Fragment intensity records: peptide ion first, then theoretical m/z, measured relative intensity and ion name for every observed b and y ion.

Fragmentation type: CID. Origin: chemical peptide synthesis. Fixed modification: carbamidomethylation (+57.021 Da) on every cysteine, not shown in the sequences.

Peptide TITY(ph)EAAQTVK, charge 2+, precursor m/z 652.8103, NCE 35
215.139; 6 = b2
246.181; 1 = y2
316.187; 3 = b3
347.229; 6 = y3
475.287; 10 = y4
546.325; 100 = y5
559.216; 3 = b4
602.286; 2 = y10²⁺
617.362; 9 = y6
688.259; 4 = b5
746.404; 10 = y7
759.296; 5 = b6
830.333; 4 = b7
958.392; 6 = b8
989.434; 12 = y8
1059.439; 3 = b9
1090.482; 61 = y9
1158.508; 5 = b10

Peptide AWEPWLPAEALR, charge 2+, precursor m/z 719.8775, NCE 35
258.124; 22 = b2
359.240; 3 = y3
387.166; 19 = b3
478.272; 1 = y8²⁺
526.798; 53 = y9²⁺
591.319; 24 = y10²⁺
656.373; 61 = y6
670.298; 4 = b5
684.359; 1 = y11²⁺
769.457; 9 = y7
783.382; 31 = b6
955.536; 3 = y8
1052.589; 100 = y9
1080.515; 1 = b9
1181.631; 9 = y10

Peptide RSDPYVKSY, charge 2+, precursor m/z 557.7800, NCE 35
182.081; 5 = y1
228.614; 4 = b4²⁺
244.140; 2 = b2
269.113; 19 = y2
359.167; 96 = b3
397.208; 23 = y3
423.727; 2 = b7²⁺
456.220; 2 = b4
467.243; 39 = b8²⁺
496.277; 5 = y4
619.283; 22 = b5
718.352; 100 = b6
756.393; 68 = y6
846.447; 51 = b7

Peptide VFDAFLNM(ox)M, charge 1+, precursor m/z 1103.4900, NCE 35
362.171; 5 = b3
411.137; 29 = y3
433.208; 7 = b4
524.221; 55 = y4
580.277; 20 = b5
671.289; 50 = y5
693.361; 45 = b6
742.326; 16 = y6
807.404; 48 = b7
857.353; 27 = y7
954.439; 100 = b8
1004.422; 6 = y8

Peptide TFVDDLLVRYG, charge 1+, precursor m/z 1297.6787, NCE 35
395.204; 2 = y3
494.272; 1 = y4
607.356; 3 = y5
691.330; 2 = b6
720.440; 100 = y6
804.414; 3 = b7
835.467; 95 = y7
903.482; 2 = b8
950.494; 4 = y8
1049.563; 3 = y9
1059.583; 20 = b9
1196.631; 2 = y10
1222.647; 10 = b10

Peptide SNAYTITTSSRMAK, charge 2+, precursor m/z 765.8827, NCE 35
273.119; 12 = b3
349.190; 5 = y3
390.705; 2 = y7²⁺
436.183; 6 = b4
441.229; 2 = y8²⁺
497.771; 4 = y9²⁺
505.292; 6 = y4
537.230; 9 = b5
548.295; 10 = y10²⁺
591.791; 7 = b11²⁺
592.324; 13 = y5
629.827; 24 = y11²⁺
650.314; 8 = b6
657.311; 5 = b12²⁺
665.345; 28 = y12²⁺
679.356; 28 = y6
692.830; 7 = b13²⁺
722.367; 14 = y13²⁺
751.362; 7 = b7
780.403; 36 = y7
852.410; 1 = b8
881.451; 100 = y8
994.535; 50 = y9
1026.474; 2 = b10
1095.583; 49 = y10
1182.575; 9 = b11
1258.646; 9 = y11
1313.615; 9 = b12
1329.683; 2 = y12
1384.653; 20 = b13